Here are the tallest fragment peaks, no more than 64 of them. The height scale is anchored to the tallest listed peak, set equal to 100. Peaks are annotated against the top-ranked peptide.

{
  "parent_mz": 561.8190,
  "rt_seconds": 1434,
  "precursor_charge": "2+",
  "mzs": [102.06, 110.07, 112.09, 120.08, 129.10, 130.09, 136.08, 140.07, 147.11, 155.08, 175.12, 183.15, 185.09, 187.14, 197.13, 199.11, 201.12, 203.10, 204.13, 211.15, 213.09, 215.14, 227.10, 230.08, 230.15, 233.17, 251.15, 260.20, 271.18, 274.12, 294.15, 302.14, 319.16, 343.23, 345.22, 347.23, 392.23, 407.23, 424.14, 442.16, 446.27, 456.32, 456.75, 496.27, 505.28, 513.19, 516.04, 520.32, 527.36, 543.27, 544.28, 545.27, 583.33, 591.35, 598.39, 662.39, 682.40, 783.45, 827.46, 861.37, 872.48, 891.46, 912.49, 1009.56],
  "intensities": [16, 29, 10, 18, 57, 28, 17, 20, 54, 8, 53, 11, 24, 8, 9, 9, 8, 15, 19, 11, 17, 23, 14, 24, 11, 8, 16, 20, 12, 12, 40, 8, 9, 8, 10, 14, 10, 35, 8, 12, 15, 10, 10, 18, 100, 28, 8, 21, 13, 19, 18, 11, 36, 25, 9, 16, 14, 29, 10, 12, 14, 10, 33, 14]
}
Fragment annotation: y1 +R = 175.12, y3 +AV = 345.22, y4 +T = 446.27, y5 +H = 583.33, y6 +V = 682.40, y7 +T = 783.45, y7^2 = 392.23, y8 +E = 912.49, y8^2 = 456.75, y9 +P = 1009.56, y9^2 = 505.28, b2 +LP = 211.15, y9-H2O^2 = 496.27, a2 = 183.15, immonium E = 102.06, immonium H = 110.07, immonium R-NH3 = 112.09
Suggested sequence: LPETVHTAVR
Conf.: very high
PTMs: none | Elemental formula: C49H83N15O15 | Monoisotopic mass: 1121.6193 Da | Bond coverage: 8 of 9 | Protein match: Transportin-3 (TNPO3, Q9Y5L0) | Protein's organism: Homo sapiens | Stretches of unproven order: A8-V9

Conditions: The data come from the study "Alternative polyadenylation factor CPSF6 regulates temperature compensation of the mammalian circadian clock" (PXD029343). Sampled organism(s): Homo sapiens. Experimental condition: strain: U-2 OS; material: cells. Enzyme used for proteolysis: trypsin. Tandem mass spectra were obtained on Q Exactive HF by means of HCD fragmentation.